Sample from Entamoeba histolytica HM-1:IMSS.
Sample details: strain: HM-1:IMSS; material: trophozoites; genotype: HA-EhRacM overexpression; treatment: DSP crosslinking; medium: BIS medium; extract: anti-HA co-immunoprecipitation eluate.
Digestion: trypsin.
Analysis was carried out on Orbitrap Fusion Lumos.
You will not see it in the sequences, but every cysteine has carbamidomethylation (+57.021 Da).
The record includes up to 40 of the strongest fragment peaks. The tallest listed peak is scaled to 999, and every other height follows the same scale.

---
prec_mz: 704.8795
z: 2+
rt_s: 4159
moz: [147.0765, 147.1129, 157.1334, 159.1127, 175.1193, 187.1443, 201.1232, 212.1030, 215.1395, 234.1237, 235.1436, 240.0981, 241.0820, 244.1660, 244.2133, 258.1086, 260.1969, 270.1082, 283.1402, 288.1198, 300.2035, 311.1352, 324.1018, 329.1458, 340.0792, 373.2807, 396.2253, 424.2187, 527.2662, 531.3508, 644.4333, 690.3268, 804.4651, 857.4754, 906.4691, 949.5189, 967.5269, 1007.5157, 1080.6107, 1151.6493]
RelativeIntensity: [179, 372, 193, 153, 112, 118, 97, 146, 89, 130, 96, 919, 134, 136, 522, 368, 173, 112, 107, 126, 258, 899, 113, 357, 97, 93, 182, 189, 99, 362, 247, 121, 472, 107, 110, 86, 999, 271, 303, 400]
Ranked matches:
1. EQAIYCIGTIIK | confident, 99%
Mods: only the fixed ones; Elemental formula: C63H105N15O19S; Error: +0.9 ppm; Intensity explained: 67%; Cleavages seen: 9 of 11; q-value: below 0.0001; Species: Entamoeba histolytica; Measured neutral mass: 1407.744 Da; Stretches of unproven order: E1-Q2, G8-T9
Interpreted peaks: 147.1129 [y1]; 187.1443 [TI-CO internal]; 215.1395 [TI internal]; 240.0981 [b2-H2O]; 241.0820 [b2-NH3]; 258.1086 [b2]; 260.1969 [y2]; 311.1352 [b3-H2O]; 324.1018 [YC internal]; 329.1458 [b3]; 373.2807 [y3]; 424.2187 [b4-H2O]; 531.3508 [y5]; 644.4333 [y6]; 804.4651 [y7]; 949.5189 [y8-H2O]; 967.5269 [y8]; 1080.6107 [y9]; 1151.6493 [y10]